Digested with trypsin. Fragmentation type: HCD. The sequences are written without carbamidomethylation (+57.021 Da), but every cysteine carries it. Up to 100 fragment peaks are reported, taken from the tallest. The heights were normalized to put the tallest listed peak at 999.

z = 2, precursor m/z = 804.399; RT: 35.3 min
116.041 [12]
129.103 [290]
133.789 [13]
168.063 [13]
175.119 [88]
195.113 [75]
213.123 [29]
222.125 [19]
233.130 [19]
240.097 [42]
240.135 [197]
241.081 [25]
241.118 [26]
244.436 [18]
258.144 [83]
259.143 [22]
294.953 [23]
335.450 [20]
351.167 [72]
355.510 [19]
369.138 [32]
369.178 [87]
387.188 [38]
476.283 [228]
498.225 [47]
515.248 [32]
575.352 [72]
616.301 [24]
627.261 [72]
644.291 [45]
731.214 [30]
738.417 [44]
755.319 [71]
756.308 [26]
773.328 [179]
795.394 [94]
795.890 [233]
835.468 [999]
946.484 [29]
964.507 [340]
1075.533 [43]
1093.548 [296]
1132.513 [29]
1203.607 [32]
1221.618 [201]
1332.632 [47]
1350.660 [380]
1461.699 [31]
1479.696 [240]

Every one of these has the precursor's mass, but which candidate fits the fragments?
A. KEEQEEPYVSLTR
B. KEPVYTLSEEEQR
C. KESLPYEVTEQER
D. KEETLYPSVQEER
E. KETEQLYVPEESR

A fits best.

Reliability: 99%
What each peak is: 175.12 y1 | 240.14 b2-H2O | 241.12 b2-NH3 | 258.14 b2 | 259.14 y2-NH3 | 369.18 b3-H2O | 387.19 b3 | 476.28 y4 | 498.23 b4-NH3 | 515.25 b4 | 575.35 y5 | 627.26 b5-NH3 | 644.29 b5 | 738.42 y6 | 755.32 b6-H2O | 756.31 b6-NH3 | 773.33 b6 | 795.39 precursor-H2O^2 | 795.89 precursor-NH3^2 | 835.47 y7 | 946.48 y8-H2O | 964.51 y8 | 1075.53 y9-H2O | 1093.55 y9 | 1132.51 b9 | 1203.61 y10-H2O | 1221.62 y10 | 1332.63 b11 | 1350.66 y11 | 1461.70 y12-H2O | 1479.70 y12